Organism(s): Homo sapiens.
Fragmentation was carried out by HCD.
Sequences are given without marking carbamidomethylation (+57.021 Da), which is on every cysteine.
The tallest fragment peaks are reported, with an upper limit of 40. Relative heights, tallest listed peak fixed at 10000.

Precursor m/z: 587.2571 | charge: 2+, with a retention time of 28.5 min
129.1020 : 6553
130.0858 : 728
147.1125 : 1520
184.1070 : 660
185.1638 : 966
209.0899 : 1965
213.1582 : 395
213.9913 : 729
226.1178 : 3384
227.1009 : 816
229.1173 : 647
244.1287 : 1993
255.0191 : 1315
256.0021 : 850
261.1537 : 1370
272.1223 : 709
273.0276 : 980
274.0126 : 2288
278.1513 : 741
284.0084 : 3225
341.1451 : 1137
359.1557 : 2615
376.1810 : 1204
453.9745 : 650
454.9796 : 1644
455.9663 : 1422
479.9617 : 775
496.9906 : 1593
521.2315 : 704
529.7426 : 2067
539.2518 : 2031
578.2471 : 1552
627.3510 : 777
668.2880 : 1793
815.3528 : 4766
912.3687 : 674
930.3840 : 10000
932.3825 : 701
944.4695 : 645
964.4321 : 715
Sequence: DKDFESSSMK, probability 99%
Monoisotopic mass: 1172.5020 Da | Matched intensity: 62% | Bonds covered: 7 of 9 | Residues whose order the peaks leave open: none
Ions assigned: 129.1020 = y1-18; 130.0858 = y1-17; 147.1125 = y1; 226.1178 = b2-18; 227.1009 = b2-17; 244.1287 = b2; 278.1513 = y2; 341.1451 = b3-18; 359.1557 = b3; 521.2315 = y5-18; 529.7426 = y9^2; 539.2518 = y5; 578.2471 = parent-18^2; 668.2880 = y6; 815.3528 = y7; 912.3687 = y8-18; 930.3840 = y8